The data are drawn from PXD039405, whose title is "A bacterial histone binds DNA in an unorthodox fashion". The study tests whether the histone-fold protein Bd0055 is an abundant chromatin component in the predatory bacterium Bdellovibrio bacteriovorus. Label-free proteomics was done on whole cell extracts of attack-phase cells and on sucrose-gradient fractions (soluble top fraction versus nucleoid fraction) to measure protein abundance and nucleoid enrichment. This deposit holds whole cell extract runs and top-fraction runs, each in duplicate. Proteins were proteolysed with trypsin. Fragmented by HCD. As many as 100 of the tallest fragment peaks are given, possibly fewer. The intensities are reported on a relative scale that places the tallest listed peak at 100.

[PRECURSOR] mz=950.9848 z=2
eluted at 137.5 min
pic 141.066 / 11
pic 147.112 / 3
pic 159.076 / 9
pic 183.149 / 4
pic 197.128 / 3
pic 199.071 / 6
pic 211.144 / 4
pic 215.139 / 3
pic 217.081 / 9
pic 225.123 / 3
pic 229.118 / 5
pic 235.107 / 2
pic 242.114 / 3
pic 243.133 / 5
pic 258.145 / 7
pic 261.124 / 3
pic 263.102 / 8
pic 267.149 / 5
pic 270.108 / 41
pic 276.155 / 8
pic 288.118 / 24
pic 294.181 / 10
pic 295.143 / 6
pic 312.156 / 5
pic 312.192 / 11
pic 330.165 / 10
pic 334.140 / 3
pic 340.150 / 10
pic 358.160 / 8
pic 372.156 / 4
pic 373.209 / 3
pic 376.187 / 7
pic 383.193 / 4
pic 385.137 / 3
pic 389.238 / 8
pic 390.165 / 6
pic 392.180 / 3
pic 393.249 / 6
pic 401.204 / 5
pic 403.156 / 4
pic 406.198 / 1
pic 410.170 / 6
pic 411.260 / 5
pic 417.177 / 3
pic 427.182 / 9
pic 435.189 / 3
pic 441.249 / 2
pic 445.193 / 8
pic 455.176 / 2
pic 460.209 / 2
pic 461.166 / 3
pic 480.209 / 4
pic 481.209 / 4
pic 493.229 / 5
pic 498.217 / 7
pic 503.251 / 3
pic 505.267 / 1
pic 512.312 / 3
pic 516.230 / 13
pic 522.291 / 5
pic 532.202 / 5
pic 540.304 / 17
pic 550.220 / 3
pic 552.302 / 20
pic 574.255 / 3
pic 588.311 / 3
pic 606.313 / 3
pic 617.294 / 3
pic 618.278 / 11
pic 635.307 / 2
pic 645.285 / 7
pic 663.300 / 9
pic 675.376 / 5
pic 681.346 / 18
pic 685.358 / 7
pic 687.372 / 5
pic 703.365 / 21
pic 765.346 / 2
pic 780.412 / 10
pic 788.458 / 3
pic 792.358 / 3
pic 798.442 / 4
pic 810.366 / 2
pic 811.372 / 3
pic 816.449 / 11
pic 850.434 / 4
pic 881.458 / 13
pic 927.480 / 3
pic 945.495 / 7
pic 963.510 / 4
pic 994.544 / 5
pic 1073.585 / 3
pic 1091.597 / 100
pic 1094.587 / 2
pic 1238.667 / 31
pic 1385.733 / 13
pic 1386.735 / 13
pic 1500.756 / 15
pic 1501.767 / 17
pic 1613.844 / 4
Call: ASELDFFPLTVEYIEK
Match probability: 99%
Modified residues: none | Molecular formula: C90H133N17O28 | Calculated monoisotopic mass: 1899.9506 Da | Explained intensity: 79% | Bond coverage: 14 of 15 | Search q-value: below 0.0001 | Organism: Bdellovibrio bacteriovorus | Precursor neutral mass: 1899.955 Da | Residues whose order the peaks leave open: A1-S2
Peak labels: 1091.597 = y(9); 270.108 = b(3)-H2O; 1238.667 = y(10); 288.118 = b(3); 703.365 = int PLTVEY; 552.302 = y(4); 681.346 = y(5); 540.304 = int PLTVE; 1501.767 = y(12) M+1; 1500.756 = y(12); 1386.735 = y(11) M+1; 881.458 = y(7); 1385.733 = y(11); 516.230 = b(5); 312.192 = int PLT; 141.066 = b(2)-H2O; 330.165 = int SEL; 780.412 = y(6); 340.150 = int ELD-H2O; 294.181 = int PLT-H2O; 159.076 = b(2); 217.081 = int SE; 663.300 = b(6); 263.102 = int DF; 445.193 = int SELD; 389.238 = y(3); 358.160 = int ELD; 276.155 = y(2); 645.285 = b(6)-H2O; 498.217 = b(5)-H2O; 258.145 = y(2)-H2O; 376.187 = int LDF; 199.071 = int SE-H2O; 410.170 = int DFF; 295.143 = int FF; 994.544 = y(8); 411.260 = int PLTV; 229.118 = int LD; 401.204 = b(4); 243.133 = int EL; 267.149 = int FF-CO; 312.156 = int SEL-H2O; 493.229 = int TVEY; 383.193 = b(4)-H2O; 183.149 = int PL-CO; 211.144 = int PL; 1613.844 = y(13); 225.123 = int EL-H2O; 792.358 = b(7)-H2O; 392.180 = int VEY; 147.112 = y(1); 1073.585 = y(9)-H2O; 197.128 = int LT-H2O; 215.139 = int LT; 373.209 = a(4); 810.366 = b(7); 235.107 = int DF-CO; 406.198 = int EYI; 505.267 = int VEYI